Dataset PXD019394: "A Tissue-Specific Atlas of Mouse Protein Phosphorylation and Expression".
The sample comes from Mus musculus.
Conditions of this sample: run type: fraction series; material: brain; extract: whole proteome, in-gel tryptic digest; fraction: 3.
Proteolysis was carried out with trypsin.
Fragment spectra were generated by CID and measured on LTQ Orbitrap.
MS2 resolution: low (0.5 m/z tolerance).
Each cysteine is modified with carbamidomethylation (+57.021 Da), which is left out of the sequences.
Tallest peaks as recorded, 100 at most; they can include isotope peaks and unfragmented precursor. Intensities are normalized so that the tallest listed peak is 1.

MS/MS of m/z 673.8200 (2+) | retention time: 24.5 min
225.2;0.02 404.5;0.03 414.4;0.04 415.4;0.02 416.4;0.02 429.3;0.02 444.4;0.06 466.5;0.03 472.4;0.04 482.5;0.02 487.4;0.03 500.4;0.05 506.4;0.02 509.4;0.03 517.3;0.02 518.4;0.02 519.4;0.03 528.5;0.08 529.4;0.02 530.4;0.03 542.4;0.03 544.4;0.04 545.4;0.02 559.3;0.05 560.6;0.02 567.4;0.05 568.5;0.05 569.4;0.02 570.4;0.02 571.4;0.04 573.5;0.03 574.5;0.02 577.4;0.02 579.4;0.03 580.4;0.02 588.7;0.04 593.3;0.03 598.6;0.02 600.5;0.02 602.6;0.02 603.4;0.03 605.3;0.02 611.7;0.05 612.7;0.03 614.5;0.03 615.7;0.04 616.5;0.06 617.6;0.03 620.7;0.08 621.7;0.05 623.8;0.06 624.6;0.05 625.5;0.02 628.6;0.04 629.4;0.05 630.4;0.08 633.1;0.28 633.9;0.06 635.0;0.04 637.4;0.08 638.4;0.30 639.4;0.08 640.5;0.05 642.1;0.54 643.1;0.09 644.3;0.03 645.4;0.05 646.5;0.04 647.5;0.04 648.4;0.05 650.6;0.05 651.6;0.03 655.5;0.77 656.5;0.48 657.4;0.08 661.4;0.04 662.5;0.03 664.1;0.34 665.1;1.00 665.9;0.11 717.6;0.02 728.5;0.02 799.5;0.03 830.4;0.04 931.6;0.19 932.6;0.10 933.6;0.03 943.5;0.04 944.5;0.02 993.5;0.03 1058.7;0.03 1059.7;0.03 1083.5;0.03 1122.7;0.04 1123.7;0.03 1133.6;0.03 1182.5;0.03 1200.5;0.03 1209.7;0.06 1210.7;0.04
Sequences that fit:
#1 HSEM[Oxidation]EEAIGTVK (prob. 0.99)
Modifications: oxidation on M4
Mass error: +5.2 ppm
Matched intensity: 18%
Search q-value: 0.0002
Source protein: Serine/threonine-protein kinase MRCK beta (Cdc42bpb, Q7TT50)
Location: 748-759
Measured neutral mass: 1345.625 Da
Interpreted peaks: 665.1: precursor-H2O++, 630.4: b5, 943.5: b8, 830.4: b7, 1083.5: b10-H2O, 1200.5: b11, 1182.5: b11-H2O, 993.5: y9, 570.4: y6-H2O, 225.2: b2, 944.5: b8 isotope, 517.3: y5